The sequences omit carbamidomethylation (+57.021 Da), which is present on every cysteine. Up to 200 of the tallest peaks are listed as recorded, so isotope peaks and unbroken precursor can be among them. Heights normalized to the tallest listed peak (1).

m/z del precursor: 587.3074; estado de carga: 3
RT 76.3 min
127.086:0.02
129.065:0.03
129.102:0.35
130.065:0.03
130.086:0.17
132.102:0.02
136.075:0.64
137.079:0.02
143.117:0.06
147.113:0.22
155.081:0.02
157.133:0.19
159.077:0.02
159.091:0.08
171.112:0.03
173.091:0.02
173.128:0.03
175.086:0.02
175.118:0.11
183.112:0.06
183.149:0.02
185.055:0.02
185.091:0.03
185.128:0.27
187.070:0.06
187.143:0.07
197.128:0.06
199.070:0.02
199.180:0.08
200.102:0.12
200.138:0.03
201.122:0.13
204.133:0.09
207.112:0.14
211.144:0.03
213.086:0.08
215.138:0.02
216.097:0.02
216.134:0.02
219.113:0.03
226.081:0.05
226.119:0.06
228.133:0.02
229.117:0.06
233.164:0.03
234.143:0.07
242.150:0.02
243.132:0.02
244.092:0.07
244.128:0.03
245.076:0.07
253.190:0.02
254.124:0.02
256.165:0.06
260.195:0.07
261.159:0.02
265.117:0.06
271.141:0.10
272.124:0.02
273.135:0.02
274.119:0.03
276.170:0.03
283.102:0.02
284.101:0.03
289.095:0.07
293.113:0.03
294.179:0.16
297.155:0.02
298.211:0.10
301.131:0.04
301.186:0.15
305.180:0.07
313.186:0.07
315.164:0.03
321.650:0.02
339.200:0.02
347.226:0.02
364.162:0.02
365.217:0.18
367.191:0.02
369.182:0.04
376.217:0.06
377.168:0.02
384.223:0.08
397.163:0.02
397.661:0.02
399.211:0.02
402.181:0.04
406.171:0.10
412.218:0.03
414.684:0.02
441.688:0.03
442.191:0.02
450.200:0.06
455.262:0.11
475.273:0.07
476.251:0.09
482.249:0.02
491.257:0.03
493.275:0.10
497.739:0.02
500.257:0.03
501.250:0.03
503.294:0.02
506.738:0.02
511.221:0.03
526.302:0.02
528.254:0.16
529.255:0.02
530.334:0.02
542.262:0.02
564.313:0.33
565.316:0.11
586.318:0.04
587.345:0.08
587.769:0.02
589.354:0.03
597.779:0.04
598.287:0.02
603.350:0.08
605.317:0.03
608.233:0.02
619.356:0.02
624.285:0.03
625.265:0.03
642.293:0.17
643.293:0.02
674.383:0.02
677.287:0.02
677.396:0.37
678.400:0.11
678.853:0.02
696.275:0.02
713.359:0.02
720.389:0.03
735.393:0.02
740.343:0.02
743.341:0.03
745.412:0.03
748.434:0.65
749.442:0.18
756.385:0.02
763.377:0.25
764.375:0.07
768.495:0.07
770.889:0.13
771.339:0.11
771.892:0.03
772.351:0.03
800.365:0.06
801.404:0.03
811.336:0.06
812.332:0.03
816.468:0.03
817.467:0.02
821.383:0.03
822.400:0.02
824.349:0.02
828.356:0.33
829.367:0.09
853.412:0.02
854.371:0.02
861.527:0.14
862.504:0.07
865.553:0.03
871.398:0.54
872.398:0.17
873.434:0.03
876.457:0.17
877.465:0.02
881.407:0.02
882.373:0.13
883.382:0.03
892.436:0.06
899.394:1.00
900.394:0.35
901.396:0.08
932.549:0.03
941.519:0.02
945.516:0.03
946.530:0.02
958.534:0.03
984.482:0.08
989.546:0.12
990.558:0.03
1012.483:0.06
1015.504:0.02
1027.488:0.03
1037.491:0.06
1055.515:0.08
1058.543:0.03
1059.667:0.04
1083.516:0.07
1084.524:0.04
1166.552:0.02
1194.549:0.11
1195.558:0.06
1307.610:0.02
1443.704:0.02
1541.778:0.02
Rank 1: NRQENEGAIALAQAFK - 99%
Formula: C75H122N24O25; Error: -0.5 ppm; Bonds covered: 13 of 15; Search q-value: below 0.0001; From protein: RANGAP1 (MEDL_33489, A0A8S3SIB2); Protein positions: 230-245; Organism: Mytilus edulis; Measured neutral mass: 1758.900 Da; Residues the ladder does not order: N1-Q3
Peak annotations: {"129.065": "int GA", "129.102": "y1-H2O", "130.086": "y1-NH3", "147.113": "y1", "157.133": "int AI-CO", "159.077": "int EG-CO", "183.112": "y3 2+", "185.128": "int AI", "187.070": "int EG", "200.102": "int AQ", "216.097": "int EN-CO", "219.113": "int AF", "226.081": "int EN-H2O", "242.150": "int GAI", "244.092": "int EN", "254.124": "b2-NH3", "256.165": "int AIA", "271.141": "int AQA", "276.170": "y2-H2O", "294.179": "y2", "298.211": "int IAL", "313.186": "int LAQ", "321.650": "b5 2+", "339.200": "y6 2+", "365.217": "y3", "377.168": "b6-H2O 2+", "384.223": "int ALAQ", "399.211": "b3", "406.171": "b7-NH3 2+", "414.684": "b7 2+", "441.688": "b8-NH3 2+", "442.191": "b8-NH3 2+ 13C", "450.200": "b8 2+", "476.251": "y4-NH3", "493.275": "y4", "497.739": "b9-H2O 2+", "500.257": "a4", "506.738": "b9 2+", "511.221": "b4-NH3", "528.254": "b4", "529.255": "b4 13C", "542.262": "b10 2+", "564.313": "y5", "565.316": "y5 13C", "624.285": "b5-H2O", "625.265": "b5-NH3", "642.293": "b5", "643.293": "b5 13C", "677.396": "y6", "678.400": "y6 13C", "743.341": "a6", "748.434": "y7", "749.442": "y7 13C", "771.339": "b6", "800.365": "a7", "811.336": "b7-NH3", "812.332": "b7-NH3 13C", "828.356": "b7", "829.367": "b7 13C", "871.398": "a8", "872.398": "a8 13C", "882.373": "b8-NH3", "883.382": "b8-NH3 13C", "899.394": "b8", "900.394": "b8 13C", "901.396": "b8 13C2", "932.549": "y9", "984.482": "a9", "1012.483": "b9", "1055.515": "a10", "1083.516": "b10", "1084.524": "b10 13C"}

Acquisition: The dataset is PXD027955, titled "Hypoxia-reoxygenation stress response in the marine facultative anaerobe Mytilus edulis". The biological source of the sample is Mytilus edulis. Sample details: material: digestive gland mitochondria; extract: phosphoprotein enrichment; treatment: normoxic control. Enzyme used for proteolysis: trypsin. Note that the instrument was Q Exactive.